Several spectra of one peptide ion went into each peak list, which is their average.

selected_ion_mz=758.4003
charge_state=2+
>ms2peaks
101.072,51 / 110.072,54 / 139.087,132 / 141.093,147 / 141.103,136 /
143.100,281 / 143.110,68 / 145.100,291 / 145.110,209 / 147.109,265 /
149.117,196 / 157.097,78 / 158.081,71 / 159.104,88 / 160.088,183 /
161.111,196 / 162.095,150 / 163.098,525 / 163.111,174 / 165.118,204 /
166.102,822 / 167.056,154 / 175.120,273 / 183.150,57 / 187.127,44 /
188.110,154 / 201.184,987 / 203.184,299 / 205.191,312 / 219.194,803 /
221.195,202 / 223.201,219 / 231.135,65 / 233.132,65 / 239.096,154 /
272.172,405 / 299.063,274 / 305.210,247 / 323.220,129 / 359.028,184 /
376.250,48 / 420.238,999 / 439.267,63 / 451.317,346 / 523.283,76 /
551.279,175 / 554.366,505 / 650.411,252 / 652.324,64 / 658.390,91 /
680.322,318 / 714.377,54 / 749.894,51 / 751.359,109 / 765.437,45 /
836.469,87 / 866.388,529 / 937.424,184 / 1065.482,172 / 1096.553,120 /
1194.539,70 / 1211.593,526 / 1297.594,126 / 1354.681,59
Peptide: [iTRAQ8plex]-DMEADAQK[iTRAQ8plex] [very high, 99%]
Molecular formula: C49[13C]14H106N16[15N]2O22S | Calculated monoisotopic mass: 1514.7860 Da | Share of listed intensity explained: 27% | Protein's organism: Escherichia coli
Fragment annotation: [(420.238, "b1"), (866.388, "b5"), (451.317, "y1"), (680.322, "b3"), (650.411, "y3"), (305.210, "whole tag"), (937.424, "b6"), (551.279, "b2"), (1065.482, "b7"), (1096.553, "y7"), (751.359, "b4"), (836.469, "y5"), (523.283, "a2"), (652.324, "a3"), (101.072, "imm Q"), (749.894, "parent-NH3++"), (765.437, "y4")]

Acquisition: The sample material stems from Escherichia coli. Method used for fragmentation: HCD.